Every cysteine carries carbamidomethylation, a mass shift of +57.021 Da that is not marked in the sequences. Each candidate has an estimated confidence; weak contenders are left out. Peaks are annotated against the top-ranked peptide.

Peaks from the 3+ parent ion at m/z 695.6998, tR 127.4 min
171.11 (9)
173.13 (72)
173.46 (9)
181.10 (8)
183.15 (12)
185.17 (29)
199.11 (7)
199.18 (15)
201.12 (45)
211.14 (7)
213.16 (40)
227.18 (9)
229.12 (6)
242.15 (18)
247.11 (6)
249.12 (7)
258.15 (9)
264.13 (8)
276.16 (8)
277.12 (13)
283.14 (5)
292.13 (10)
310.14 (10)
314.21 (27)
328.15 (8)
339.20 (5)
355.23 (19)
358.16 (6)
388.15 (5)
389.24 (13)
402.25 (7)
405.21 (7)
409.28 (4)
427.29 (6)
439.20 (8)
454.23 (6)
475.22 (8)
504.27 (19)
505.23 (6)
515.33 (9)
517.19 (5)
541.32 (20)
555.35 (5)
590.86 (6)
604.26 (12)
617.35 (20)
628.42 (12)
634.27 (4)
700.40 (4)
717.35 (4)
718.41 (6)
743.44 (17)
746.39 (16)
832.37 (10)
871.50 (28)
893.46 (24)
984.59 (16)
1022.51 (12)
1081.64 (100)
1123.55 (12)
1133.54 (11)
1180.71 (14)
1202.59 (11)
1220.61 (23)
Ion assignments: y2 +EK (276.16), y3 +L (389.24), y4 +D (504.27), y5 +I (617.35), y6 +E (746.39), y7 +F (893.46), y8 +E (1022.51), y9 +T (1123.55), y10 +P (1220.61), b2 +TV (201.12), b3 +L (314.21), b4 +I (427.29), b5 +Q (555.35), b6 +Y (718.41), y2-H2O (258.15), y10-H2O (1202.59), b4-H2O (409.28), b6-H2O (700.40), a2 (173.13), int PTE-H2O (310.14), int PTE (328.15), int LIQ (355.23), int EID (358.16), int IQY (405.21), int QYF (439.20), int FPTE (475.22), int FEID (505.23), int PTEFE (604.26), int PTEFEI (717.35)
Possible peptides:
  TVLIQYFPTEFEIDLEK 0.99
Modifications: none
Formula: C99H149N19O30
Monoisotopic mass: 2084.0718 Da
Backbone bonds with an ion: 14 of 16
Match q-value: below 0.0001
Source protein: Lipoprotein (HMPREF0397_1916, D5RFD1)
Organism: Fusobacterium nucleatum
Measured neutral mass: 2084.078 Da

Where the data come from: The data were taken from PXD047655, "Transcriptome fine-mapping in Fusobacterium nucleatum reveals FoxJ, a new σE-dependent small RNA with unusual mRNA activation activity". Origin (species): Fusobacterium nucleatum subsp. nucleatum ATCC 23726. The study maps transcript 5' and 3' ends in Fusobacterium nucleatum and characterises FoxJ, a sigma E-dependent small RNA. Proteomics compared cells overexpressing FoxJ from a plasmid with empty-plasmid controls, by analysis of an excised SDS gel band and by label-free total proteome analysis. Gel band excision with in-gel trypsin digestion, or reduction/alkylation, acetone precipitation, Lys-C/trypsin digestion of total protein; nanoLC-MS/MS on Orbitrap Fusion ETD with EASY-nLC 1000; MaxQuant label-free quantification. The sample: strain: ATCC 23726; material: cells; genome: NZ_CP028109.1. Digest: trypsin. The spectra come from Orbitrap Fusion, and fragmentation was by HCD.